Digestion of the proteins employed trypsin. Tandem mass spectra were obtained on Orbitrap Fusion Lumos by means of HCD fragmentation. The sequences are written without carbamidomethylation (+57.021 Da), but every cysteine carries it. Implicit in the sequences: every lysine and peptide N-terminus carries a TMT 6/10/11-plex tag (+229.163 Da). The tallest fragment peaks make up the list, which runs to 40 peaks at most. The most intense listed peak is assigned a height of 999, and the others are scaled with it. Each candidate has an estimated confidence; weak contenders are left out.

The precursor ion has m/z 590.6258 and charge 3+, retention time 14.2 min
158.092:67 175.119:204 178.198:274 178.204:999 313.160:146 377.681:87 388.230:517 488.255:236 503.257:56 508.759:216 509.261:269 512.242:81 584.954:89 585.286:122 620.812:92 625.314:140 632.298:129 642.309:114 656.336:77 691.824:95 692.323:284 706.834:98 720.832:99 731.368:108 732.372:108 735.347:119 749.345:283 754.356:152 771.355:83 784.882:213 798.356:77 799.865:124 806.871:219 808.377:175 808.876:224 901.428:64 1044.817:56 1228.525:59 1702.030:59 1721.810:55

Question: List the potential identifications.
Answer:
1. EEHEERVEDGGVR [firm, 99%]

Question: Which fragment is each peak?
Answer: 158.092: y1-NH3, 175.119: y1, 313.160: b3 2+, 377.681: b4 2+, 388.230: y4, 488.255: b2, 503.257: y5, 508.759: y9 2+, 509.261: y9 2+ iso1, 584.954: prec-NH3 3+, 585.286: prec-NH3 3+ iso1, 625.314: b3, 632.298: y6, 691.824: b9 2+, 731.368: y7, 754.356: b4

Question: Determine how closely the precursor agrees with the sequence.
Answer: m/z (calc) = 590.6254; error = +0.7 ppm.

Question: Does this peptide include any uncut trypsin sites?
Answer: 1; cleavage was missed after R6.

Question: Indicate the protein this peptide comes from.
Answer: Solute carrier family 4 (anion exchanger), member 1, adaptor protein (Slc4a1ap, E9PX68), residues 609 to 621.